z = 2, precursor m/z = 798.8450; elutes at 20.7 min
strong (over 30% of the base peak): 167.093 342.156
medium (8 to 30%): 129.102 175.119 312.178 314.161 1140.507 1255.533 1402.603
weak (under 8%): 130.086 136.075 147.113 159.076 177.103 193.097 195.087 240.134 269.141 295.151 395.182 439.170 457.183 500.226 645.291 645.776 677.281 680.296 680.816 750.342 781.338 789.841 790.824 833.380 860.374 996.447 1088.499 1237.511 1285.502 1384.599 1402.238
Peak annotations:
175.119 → y1 +R
312.178 → y2 +H
996.447 → y8
1140.507 → y10 +GS
1255.533 → y11 +D
1402.603 → y12 +F
342.156 → b2 +H[+57.0215]F
457.183 → b3 +D
1285.502 → b11
295.151 → y2-NH3
1384.599 → y12-H2O
439.170 → b3-H2O
167.093 → a1
314.161 → a2
789.841 → parent-H2O++
136.075 → immonium Y
Shortlist:
- H[+57.0215]FDGSYSTFGEHR (80%)
- [+57.0215]-HFDGSYSTFGEHR (5%)
Protein match: Alpha-2-macroglobulin (A2M, Q7SIH1)
Protein positions: 1057-1069
Protein's organism: Bos taurus
Neutral mass: 1595.675 Da

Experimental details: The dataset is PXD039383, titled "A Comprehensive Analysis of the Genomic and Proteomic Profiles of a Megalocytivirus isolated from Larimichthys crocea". The sample under study is from Megalocytivirus sp. Lysis in urea/SDS buffer, reduction with DTT, alkylation with iodoacetamide, acetone precipitation, trypsin digestion, C18 desalting; nanoLC C18 with Q Exactive HF, data-dependent acquisition, m/z 350-1500. The sample: strain: FD201807; material: supernatant of virus-infected cells; genome: OQ475017. Protein cleavage by trypsin. Fragmentation: HCD; instrument: Q Exactive HF.